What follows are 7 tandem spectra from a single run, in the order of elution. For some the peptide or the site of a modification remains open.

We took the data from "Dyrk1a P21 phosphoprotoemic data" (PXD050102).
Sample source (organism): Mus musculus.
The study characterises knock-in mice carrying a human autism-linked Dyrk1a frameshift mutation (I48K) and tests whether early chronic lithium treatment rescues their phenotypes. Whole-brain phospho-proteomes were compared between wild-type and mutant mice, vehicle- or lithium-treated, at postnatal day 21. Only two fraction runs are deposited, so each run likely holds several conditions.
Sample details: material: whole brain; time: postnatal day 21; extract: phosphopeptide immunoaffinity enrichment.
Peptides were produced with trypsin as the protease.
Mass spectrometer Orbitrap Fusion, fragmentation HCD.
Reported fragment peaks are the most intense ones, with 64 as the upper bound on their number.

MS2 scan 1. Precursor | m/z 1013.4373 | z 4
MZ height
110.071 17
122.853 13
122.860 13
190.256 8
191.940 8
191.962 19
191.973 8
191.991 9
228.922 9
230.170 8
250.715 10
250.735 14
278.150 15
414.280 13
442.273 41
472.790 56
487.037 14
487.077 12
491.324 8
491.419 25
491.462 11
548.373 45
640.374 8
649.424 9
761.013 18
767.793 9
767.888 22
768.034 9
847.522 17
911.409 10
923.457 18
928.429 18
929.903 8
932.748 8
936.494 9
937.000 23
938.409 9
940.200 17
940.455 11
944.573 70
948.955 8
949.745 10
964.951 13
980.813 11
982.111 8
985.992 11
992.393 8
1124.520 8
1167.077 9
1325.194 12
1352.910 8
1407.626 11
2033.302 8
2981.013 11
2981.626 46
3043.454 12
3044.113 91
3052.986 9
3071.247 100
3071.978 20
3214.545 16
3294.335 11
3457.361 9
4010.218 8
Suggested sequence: [+304.2071]-HPEEGS[+79.9663]PM[+15.9949]S[+79.9663]DGNPEHPSGQS[+79.9663]HGPPTPPTTPK[+304.2071]
Confidence in the match: 30%
Other contenders: [+304.2071]-HPEEGS[+79.9663]PM[+15.9949]S[+79.9663]DGNPEHPSGQSHGPPT[+79.9663]PPTTPK[+304.2071] 25%; [+304.2071]-HPEEGS[+79.9663]PM[+15.9949]S[+79.9663]DGNPEHPS[+79.9663]GQSHGPPTPPTTPK[+304.2071] 25%
Too few site-determining ions to place the modification firmly.
Species: Mus musculus
What each peak is for the leading candidate: {"944.573": "y6", "472.790": "y6(2+)", "548.373": "y2", "442.273": "b1", "923.457": "b6-H3PO4", "847.522": "y5", "110.071": "imm(H)", "414.280": "a1", "649.424": "y3", "936.494": "y16-H3PO4(2+)", "1167.077": "y19(2+)", "992.393": "b15-H3PO4(2+)", "640.374": "a3"}

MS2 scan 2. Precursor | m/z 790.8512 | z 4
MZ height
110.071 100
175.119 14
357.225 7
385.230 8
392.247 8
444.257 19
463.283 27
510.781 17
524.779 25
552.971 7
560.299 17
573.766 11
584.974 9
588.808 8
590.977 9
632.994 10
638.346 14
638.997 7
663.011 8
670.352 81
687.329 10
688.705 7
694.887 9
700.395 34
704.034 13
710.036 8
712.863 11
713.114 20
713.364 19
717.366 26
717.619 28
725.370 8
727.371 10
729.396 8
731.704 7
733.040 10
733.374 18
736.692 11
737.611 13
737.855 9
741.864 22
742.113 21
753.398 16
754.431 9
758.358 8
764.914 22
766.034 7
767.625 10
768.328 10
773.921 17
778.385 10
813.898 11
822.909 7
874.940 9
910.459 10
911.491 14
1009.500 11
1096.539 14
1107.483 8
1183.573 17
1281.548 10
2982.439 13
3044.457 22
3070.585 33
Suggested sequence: [+304.2071]-SAPAS[+79.9663]PNHAGVLSAHSSGAQT[+79.9663]PESLS[+79.9663]R
Confidence in the match: 85%
Other contenders: [+304.2071]-SAPAS[+79.9663]PNHAGVLSAHSSGAQT[+79.9663]PES[+79.9663]LSR 10%
Too few site-determining ions to place the modification firmly.
Modified residues: a TMTpro tag on the N-terminus, phosphorylation on S5, phosphorylation on T21 and phosphorylation on S26
Theoretical neutral mass: 3159.3749 Da
Error: +0.2 ppm
Intensity explained: 46%
Species: Mus musculus
What each peak is for the leading candidate: {"110.071": "imm(H)", "670.352": "y6-H3PO4", "700.395": "b5-H3PO4", "463.283": "b2", "524.779": "b8-H3PO4(2+)", "444.257": "y4-H3PO4", "560.299": "b9-H3PO4(2+)", "773.921": "b14-H3PO4(2+)", "175.119": "y1", "638.346": "b11-H3PO4(2+)", "911.491": "b7-H3PO4", "813.898": "b14-H2O(2+)", "573.766": "b8(2+)", "1281.548": "y12-H3PO4", "687.329": "b11(2+)", "778.385": "b13-H2O(2+)", "768.328": "y6", "694.887": "b12-H3PO4(2+)", "392.247": "b1", "588.808": "b10-H3PO4(2+)", "1107.483": "y10-H3PO4", "822.909": "b14(2+)", "357.225": "y3-H3PO4"}

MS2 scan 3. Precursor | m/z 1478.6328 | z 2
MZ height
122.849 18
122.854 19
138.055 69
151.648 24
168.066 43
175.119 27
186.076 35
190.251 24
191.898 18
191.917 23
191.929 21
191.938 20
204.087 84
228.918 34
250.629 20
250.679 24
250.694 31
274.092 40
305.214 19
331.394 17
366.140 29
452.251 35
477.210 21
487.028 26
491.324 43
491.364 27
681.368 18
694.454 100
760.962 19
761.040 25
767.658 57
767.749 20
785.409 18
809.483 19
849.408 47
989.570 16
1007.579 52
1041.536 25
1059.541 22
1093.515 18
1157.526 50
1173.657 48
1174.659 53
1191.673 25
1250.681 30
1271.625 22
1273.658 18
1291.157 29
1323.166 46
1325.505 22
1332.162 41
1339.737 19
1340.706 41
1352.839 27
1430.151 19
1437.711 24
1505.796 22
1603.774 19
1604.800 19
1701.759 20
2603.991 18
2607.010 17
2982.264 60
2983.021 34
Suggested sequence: [+304.2071]-M[+15.9949]GPSSS[+79.9663]PIPS[+79.9663]PS[+79.9663]PS[+79.9663]PTDSK[+304.2071]R
Confidence in the match: 50%
Other contenders: [+304.2071]-M[+15.9949]GPS[+79.9663]SSPIPS[+79.9663]PS[+79.9663]PS[+79.9663]PTDSK[+304.2071]R 20%; [+304.2071]-M[+15.9949]GPSS[+79.9663]SPIPS[+79.9663]PS[+79.9663]PS[+79.9663]PTDSK[+304.2071]R 15%
Too few site-determining ions to place the modification firmly.
Species: Mus musculus
What each peak is for the leading candidate: {"694.454": "y3", "1174.659": "y8-H3PO4 iso1", "1007.579": "y6", "1157.526": "b8", "1173.657": "y8-H3PO4", "849.408": "b6-H3PO4", "452.251": "b1", "175.119": "y1", "1437.711": "y10-H3PO4", "1271.625": "y8", "1059.541": "b8-H3PO4", "1701.759": "y12-H3PO4", "305.214": "cleaved tag", "809.483": "y4", "989.570": "y6-H2O"}

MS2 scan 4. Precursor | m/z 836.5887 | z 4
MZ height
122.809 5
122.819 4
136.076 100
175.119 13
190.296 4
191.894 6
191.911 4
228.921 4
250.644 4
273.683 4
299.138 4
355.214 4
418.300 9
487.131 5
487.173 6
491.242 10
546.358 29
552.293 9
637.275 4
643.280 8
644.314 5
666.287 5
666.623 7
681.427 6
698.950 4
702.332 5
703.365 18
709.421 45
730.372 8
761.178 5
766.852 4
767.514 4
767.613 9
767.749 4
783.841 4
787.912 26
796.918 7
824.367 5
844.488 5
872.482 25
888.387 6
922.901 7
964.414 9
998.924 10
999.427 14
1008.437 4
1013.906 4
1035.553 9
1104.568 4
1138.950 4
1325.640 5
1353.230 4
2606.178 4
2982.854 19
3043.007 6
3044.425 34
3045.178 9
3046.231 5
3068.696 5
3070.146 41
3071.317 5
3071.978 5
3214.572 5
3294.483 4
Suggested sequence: [+304.2071]-LQYYYS[+79.9663]TS[+79.9663]EDEDS[+79.9663]DHEDK[+304.2071]DR
Confidence in the match: 60%
Other contenders: [+304.2071]-LQYYYS[+79.9663]T[+79.9663]SEDEDS[+79.9663]DHEDK[+304.2071]DR 15%; [+304.2071]-LQYYYST[+79.9663]S[+79.9663]EDEDS[+79.9663]DHEDK[+304.2071]DR 15%
Too few site-determining ions to place the modification firmly.
Species: Mus musculus
What each peak is for the leading candidate: {"136.076": "imm(Y)", "709.421": "b3", "546.358": "b2", "872.482": "b4", "175.119": "y1", "418.300": "b1", "1035.553": "b5", "552.293": "y6(2+)", "681.427": "a3", "888.387": "y12-H3PO4(2+)", "844.488": "a4", "644.314": "y8-H3PO4(2+)", "1104.568": "b6-H3PO4"}

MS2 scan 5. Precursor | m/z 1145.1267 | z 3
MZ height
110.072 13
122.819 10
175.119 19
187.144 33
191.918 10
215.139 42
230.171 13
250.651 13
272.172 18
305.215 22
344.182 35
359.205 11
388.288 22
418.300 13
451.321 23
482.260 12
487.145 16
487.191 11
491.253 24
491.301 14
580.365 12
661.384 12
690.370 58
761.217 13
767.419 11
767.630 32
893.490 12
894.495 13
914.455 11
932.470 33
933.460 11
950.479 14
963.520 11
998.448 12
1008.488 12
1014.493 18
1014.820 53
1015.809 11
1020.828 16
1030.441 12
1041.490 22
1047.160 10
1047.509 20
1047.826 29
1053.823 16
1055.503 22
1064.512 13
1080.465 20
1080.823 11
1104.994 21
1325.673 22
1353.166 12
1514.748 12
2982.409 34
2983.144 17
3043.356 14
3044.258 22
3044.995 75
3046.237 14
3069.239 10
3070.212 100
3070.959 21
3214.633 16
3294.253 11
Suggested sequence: [+304.2071]-LQDSSDPDT[+79.9663]GS[+79.9663]EEEVSS[+79.9663]RLS[+79.9663]PPHSPR
Confidence in the match: 10%
Other contenders: [+304.2071]-LQDSSDPDT[+79.9663]GSEEEVS[+79.9663]S[+79.9663]RLS[+79.9663]PPHSPR 10%; [+304.2071]-LQDSSDPDT[+79.9663]GS[+79.9663]EEEVS[+79.9663]SRLS[+79.9663]PPHSPR 10%; [+304.2071]-LQDSSDPDTGS[+79.9663]EEEVS[+79.9663]S[+79.9663]RLS[+79.9663]PPHSPR 10%
Too few site-determining ions to place the modification firmly.
What each peak is for the leading candidate: {"690.370": "y6", "932.470": "b6-H2O", "305.215": "cleaved tag", "175.119": "y1", "272.172": "y2", "950.479": "b6", "110.072": "imm(H)", "418.300": "b1", "661.384": "b3", "359.205": "y3"}

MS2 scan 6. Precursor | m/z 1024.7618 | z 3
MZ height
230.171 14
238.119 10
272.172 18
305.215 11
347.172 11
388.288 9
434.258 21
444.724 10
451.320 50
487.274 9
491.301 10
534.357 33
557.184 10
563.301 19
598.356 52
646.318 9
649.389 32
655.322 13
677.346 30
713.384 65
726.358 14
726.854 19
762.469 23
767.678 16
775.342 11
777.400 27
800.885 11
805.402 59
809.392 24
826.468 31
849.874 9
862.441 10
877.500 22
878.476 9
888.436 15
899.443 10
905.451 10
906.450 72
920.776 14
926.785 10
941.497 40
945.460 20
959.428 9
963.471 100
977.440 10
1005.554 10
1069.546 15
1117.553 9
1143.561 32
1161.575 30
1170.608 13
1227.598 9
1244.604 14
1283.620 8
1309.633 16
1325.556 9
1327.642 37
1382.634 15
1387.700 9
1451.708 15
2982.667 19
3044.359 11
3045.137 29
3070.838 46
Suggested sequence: [+304.2071]-EENQTGPTT[+79.9663]T[+79.9663]PS[+79.9663]DTQDLDM[+15.9949]K[+304.2071]
Confidence in the match: 80%
Other contenders: [+304.2071]-EENQTGPT[+79.9663]TT[+79.9663]PS[+79.9663]DTQDLDM[+15.9949]K[+304.2071] 15%
Too few site-determining ions to place the modification firmly.
Species: Mus musculus
What each peak is for the leading candidate: {"963.471": "b6", "906.450": "b5", "713.384": "y3", "805.402": "b4", "598.356": "y2", "451.320": "y1", "941.497": "y5", "534.357": "y2-CH4SO", "1143.561": "b8-H2O", "649.389": "y3-CH4SO", "826.468": "y4", "1161.575": "b8", "677.346": "b3", "762.469": "y4-CH4SO", "877.500": "y5-CH4SO", "434.258": "b1", "945.460": "b6-H2O", "726.854": "y10-H3PO4(2+) iso1", "563.301": "b2", "1069.546": "y6", "888.436": "b5-H2O", "1451.708": "y10-H3PO4", "1244.604": "b9-H3PO4", "726.358": "y10-H3PO4(2+)", "1170.608": "y7", "775.342": "y10(2+)", "305.215": "cleaved tag", "1005.554": "y6-CH4SO", "1325.556": "b9-NH3"}

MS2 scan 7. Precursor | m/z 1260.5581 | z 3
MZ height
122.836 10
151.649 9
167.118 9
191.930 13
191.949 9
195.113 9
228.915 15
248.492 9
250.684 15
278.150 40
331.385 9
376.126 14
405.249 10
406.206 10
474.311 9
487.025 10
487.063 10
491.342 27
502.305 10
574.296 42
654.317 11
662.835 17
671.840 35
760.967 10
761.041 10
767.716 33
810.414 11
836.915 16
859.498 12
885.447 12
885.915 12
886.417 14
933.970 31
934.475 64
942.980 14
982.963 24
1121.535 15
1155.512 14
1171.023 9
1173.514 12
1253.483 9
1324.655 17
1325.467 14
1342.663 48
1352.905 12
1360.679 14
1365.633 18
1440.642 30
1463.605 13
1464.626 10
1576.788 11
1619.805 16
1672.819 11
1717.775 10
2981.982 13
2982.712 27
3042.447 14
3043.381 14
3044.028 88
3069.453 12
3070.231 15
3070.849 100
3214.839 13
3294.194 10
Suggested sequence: [+304.2071]-RTS[+79.9663]LDSGHSDPPT[+79.9663]PPPPLPLPGDEGGS[+79.9663]PASGSR
Confidence in the match: 30%
Other contenders: [+304.2071]-RT[+79.9663]SLDSGHSDPPT[+79.9663]PPPPLPLPGDEGGS[+79.9663]PASGSR 25%; [+304.2071]-RTSLDS[+79.9663]GHSDPPT[+79.9663]PPPPLPLPGDEGGS[+79.9663]PASGSR 15%; [+304.2071]-RTSLDSGHS[+79.9663]DPPT[+79.9663]PPPPLPLPGDEGGS[+79.9663]PASGSR 5%
Too few site-determining ions to place the modification firmly.
What each peak is for the leading candidate: {"934.475": "y20-H3PO4(2+) iso1", "1342.663": "b10-H3PO4", "574.296": "y6", "671.840": "b10-H3PO4(2+)", "933.970": "y20-H3PO4(2+)", "1440.642": "b10", "982.963": "y20(2+)", "1365.633": "y15-H3PO4", "836.915": "y18-H3PO4(2+)", "1121.535": "y23-H3PO4(2+)", "886.417": "y18(2+) iso1", "1155.512": "y13-H3PO4", "376.126": "PPT[+79.9663] internal", "885.447": "y19-H3PO4(2+)", "885.915": "y18(2+)", "859.498": "b5-H3PO4", "1672.819": "y18-H3PO4", "502.305": "PPPPL internal", "405.249": "PPPL internal", "406.206": "y4", "1253.483": "y13"}